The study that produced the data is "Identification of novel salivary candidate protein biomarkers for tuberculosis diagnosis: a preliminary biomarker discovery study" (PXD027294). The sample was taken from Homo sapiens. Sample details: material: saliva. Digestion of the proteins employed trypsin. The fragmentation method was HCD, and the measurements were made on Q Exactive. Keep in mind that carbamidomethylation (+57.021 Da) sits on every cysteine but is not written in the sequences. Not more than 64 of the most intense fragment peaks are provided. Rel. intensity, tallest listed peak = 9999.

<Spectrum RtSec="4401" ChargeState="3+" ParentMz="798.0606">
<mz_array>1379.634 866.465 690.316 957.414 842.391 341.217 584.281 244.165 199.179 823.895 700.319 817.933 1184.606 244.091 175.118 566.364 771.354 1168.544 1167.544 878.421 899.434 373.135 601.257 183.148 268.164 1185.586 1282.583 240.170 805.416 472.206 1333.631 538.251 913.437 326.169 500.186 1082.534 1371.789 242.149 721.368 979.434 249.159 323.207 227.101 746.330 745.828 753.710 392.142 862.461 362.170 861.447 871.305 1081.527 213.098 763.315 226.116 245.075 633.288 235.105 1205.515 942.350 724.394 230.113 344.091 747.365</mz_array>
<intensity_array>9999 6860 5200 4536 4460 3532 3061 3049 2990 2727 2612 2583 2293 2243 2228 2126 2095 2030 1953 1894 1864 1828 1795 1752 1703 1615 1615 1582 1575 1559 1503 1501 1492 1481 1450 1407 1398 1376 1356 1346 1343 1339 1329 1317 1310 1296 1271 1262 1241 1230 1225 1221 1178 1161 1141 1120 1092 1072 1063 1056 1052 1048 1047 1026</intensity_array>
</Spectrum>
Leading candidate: LLQDEFPGIPS[Formyl]PLDAAVECHR
Est. probability: 0.90
Mods: formylation on S11 | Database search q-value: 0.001 | Taxon: Homo sapiens | Stretches of unproven order: L1-F6, P7-I9, P12-L13, C19-H20
Matched peaks: {"y(1)": 175.12, "a(2)": 199.18, "internal-AAV": 242.15, "internal-PGI": 268.16, "internal-IPS[Formyl]": 326.17, "internal-QDE": 373.14, "internal-DEF": 392.14, "y(3)": 472.21, "internal-PS[Formyl]PLD": 538.25, "y(10)++": 584.28, "y(4)": 601.26, "y(11)-NH3++": 633.29, "y(12)++": 690.32, "y(5)": 700.32, "y(6)": 771.35, "y(15)++": 823.90, "y(7)": 842.39, "y(8)": 957.41, "y(10)": 1167.54, "y(10) 13C": 1168.54, "y(11)": 1282.58, "y(12)": 1379.63}